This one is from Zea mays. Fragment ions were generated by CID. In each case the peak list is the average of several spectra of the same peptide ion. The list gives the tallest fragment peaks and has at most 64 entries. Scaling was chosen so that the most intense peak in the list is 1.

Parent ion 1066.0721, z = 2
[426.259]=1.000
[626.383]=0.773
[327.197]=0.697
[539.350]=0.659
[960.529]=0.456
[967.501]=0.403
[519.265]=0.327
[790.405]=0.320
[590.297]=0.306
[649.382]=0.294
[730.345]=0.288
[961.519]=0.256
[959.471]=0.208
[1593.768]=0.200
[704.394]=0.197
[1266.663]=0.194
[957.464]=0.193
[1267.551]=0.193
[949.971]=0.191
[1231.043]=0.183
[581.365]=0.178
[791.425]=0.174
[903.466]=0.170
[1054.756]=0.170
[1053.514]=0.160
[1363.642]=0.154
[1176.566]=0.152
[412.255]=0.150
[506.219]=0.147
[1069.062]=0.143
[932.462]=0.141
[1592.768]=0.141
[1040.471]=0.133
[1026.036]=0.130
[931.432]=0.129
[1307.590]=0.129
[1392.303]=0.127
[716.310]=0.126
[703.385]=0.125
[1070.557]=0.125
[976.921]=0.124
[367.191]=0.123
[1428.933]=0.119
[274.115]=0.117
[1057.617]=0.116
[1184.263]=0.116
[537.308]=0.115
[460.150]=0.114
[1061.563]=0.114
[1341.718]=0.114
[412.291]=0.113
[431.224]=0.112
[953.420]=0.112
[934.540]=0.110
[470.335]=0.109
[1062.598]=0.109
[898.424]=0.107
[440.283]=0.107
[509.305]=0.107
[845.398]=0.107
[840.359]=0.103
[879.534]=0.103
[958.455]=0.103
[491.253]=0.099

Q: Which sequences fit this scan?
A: VVQVLSGNC[Carbamidomethyl]LTGLSIAWWK
Confidence: secure

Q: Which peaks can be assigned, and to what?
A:
internal C[Carbamidomethyl]L: 274.115
b3: 327.197
b4: 426.259
internal VQVL: 440.283
y3: 519.265
b5: 539.350
y4: 590.297
b6: 626.383
y5: 703.385
y6: 790.405
b9: 957.464
y17-NH3^2: 958.455
y8: 960.529
y8 13C: 961.519
b10-NH3: 1053.514
y9: 1061.563
b10: 1070.557
b13: 1341.718
y14: 1592.768
y14 13C: 1593.768

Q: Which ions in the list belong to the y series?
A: y3, y4, y5, y6, y8, y9 and y14.

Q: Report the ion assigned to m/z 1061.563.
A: The peak at m/z 1061.563 is y9: the last 9 residues (TGLSIAWWK), charge 1+.

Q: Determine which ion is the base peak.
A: m/z 426.259 corresponds to b4, i.e. the first 4 residues (VVQV), charge 1+.